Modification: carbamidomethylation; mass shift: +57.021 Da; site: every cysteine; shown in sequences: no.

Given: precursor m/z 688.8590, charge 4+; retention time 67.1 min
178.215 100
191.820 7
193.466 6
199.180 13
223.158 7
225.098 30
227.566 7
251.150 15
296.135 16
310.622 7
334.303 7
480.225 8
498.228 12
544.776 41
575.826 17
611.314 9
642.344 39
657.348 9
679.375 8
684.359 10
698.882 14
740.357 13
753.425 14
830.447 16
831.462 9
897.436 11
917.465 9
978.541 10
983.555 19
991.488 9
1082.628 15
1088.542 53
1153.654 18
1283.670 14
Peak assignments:
b2 225.10
b5-H2O 480.23
b5 498.23
b6 611.31
y11++ 642.34
p-H2O++++ 684.36
y12++ 698.88
b7 740.36
y7 830.45
y11 1283.67
First choice: SHTTALECK(gg)TLLPNEIAIRPMDK
How sure: 90%
Close rivals: none
Chemical formula: C117H198N34O38S2; Calculated monoisotopic mass: 2751.4048 Da; Error: +0.8 ppm; Organism: Homo sapiens; Measured neutral mass: 2751.407 Da; Residues the ladder does not order: S1-H2, T3-A5, C8-L11, P13-I16, A17-K23

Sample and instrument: Sampled organism(s): Homo sapiens. Experimental condition: strain: HEK293T; material: cells; genotype: mysterin RING finger mutant (H4014N) overexpression; extract: K-ε-GG ubiquitin remnant peptide enrichment. Enzymatic digestion was performed using trypsin. Mass spectrometer Orbitrap Fusion Lumos, fragmentation HCD.